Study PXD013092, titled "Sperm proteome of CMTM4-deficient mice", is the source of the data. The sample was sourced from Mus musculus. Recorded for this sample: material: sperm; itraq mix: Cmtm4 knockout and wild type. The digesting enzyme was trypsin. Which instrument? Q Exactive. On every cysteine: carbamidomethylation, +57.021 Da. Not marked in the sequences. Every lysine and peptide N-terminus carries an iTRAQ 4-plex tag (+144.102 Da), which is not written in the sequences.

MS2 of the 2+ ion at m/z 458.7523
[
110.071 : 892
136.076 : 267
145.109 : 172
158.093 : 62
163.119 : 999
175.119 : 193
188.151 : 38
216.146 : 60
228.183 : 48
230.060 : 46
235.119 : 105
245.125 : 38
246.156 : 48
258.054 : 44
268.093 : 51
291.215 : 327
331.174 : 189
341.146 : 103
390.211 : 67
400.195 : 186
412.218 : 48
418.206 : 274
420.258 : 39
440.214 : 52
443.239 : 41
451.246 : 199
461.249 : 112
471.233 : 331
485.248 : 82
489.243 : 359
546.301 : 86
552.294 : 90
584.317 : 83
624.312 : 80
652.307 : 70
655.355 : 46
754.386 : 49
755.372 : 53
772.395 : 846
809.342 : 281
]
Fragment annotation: 175.119 [y1], 145.109 [intact tag], 546.301 [y5], 584.317 [b4], 485.248 [b3], 158.093 [y1-NH3], 655.355 [b5], 245.125 [y2-NH3]
First choice: PENVASR (confidence 90%)
Chemical formula: C35[13C]3H65N12[15N]O13
Calculated monoisotopic mass: 915.4896 Da
Mass error: +0.5 ppm
Share of listed intensity explained: 11%
Protein: T-complex protein 1 subunit delta (Cct4, P80315)
Organism: Mus musculus
Neutral mass: 915.490 Da
Order not fixed by the main ion series: P1-E2